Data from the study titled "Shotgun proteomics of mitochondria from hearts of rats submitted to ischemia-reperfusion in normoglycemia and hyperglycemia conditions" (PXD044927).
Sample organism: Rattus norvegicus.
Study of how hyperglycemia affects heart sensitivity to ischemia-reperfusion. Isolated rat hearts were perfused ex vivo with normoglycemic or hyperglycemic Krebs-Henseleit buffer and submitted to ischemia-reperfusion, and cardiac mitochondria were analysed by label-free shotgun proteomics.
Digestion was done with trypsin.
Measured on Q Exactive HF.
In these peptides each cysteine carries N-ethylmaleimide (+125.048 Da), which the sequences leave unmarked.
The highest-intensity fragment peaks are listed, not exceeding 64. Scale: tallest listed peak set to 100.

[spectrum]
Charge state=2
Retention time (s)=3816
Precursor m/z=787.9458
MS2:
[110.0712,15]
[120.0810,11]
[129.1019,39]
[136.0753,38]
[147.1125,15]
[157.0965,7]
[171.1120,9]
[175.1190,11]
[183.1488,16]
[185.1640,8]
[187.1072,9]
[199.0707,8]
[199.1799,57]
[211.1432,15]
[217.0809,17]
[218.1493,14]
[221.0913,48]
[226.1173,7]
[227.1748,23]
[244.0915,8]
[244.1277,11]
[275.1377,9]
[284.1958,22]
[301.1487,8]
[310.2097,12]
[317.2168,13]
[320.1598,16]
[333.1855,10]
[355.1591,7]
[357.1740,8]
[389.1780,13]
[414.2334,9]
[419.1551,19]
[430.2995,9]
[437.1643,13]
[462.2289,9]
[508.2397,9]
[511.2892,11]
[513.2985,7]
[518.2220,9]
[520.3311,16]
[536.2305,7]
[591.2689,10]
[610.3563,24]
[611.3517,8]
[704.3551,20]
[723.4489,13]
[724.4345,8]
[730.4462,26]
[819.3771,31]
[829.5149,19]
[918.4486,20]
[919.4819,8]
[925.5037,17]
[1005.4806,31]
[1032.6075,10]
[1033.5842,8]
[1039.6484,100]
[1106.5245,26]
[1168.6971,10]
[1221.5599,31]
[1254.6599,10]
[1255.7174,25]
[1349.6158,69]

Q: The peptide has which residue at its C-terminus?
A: Lysine, symbol K.

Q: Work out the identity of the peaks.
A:
147.1125 → y1
218.1493 → y2
317.2168 → y3
430.2995 → y4
730.4462 → y7
829.5149 → y8
1039.6484 → y10
520.3311 → y10^2
1168.6971 → y11
1255.7174 → y12
221.0913 → b2
320.1598 → b3
536.2305 → b5
129.1019 → y1-18
389.1780 → b4-18
518.2220 → b5-18
508.2397 → a5
226.1173 → int(GVS-18)
244.1277 → int(GVS)
301.1487 → int(VSN)
310.2097 → int(PLV)
414.2334 → int(LVSN)
511.2892 → int(PLVSN)
610.3563 → int(PLVSNV)
136.0753 → imm. Y

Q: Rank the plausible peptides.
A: YGVSEPLVSNVIVAK
Chance of being right: 0.99
Likely also present: ILGADTSVDLEETGR (2+), giving y1 175.1190, b2 227.1748, b3 284.1958, y3 333.1855, y4 462.2289, y5 591.2689, y6 704.3551, y7 819.3771, y8 918.4486, y9 1005.4806, y10 1106.5245, y11 1221.5599, y13 1349.6158